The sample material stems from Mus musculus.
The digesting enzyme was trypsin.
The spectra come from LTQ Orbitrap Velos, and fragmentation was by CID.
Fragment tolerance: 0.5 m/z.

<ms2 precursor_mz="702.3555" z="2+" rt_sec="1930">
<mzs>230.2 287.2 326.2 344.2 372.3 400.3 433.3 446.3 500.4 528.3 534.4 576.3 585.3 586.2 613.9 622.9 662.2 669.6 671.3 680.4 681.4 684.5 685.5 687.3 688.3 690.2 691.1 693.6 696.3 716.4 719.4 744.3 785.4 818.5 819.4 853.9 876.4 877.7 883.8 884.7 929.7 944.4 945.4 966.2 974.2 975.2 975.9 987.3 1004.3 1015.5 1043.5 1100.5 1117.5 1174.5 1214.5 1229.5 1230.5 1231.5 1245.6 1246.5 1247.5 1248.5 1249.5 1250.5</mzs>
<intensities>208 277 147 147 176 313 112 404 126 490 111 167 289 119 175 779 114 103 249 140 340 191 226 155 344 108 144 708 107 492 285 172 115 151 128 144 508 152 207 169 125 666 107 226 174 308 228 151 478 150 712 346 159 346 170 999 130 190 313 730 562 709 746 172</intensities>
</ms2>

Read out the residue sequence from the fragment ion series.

Taking the precursor at m/z 702.3555 with its charge of 2+, we get a neutral mass of 1402.696 Da.

Here is the y series, read from the C-terminus and starting from water plus a proton (19.018):
y? 688.3: +669.3 = an unresolved gap
y? 819.4: +131.1 = M
y? 876.4: +57.0 = G
y? 1004.3: +127.9 = Q
y? 1117.5: +113.2 = L/I
The gap from the last y ion to the whole peptide (MH+) is 286.2, which corresponds to G with the terminal +229.16

b series from the N-terminal end, starting value H+ (1.007):
b1 287.2: +286.2 = G with the terminal +229.16
b2 400.3: +113.1 = L/I
b3 528.3: +128.0 = Q
b4 585.3: +57.0 = G
b5 716.4: +131.1 = M
b6 944.4: +228.0 = C(+125.05)
b7 1043.5: +99.1 = V
b8 1100.5: +57.0 = G
b9 1229.5: +129.0 = E
Last b ion to whole peptide (MH+, less water): 156.2 = R

Matched peptide: [TMT6plex]-GLQGMC[Nethylmaleimide]VGER. Calculated mass: 1402.690 Da. The masses do not tell L from I, so that choice is not read from the ladders.

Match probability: 0.99
Explained peaks:
287.2 b1
344.2 y3-NH3
372.3 a2
400.3 b2
500.4 a3
528.3 b3
585.3 b4
586.2 b4 13C
688.3 y5
693.6 prec-H2O++
716.4 b5
819.4 y6
876.4 y7
944.4 b6
945.4 b6 13C
1004.3 y8
1015.5 a7
1043.5 b7
1100.5 b8
1117.5 y9
1229.5 b9
1230.5 b9 13C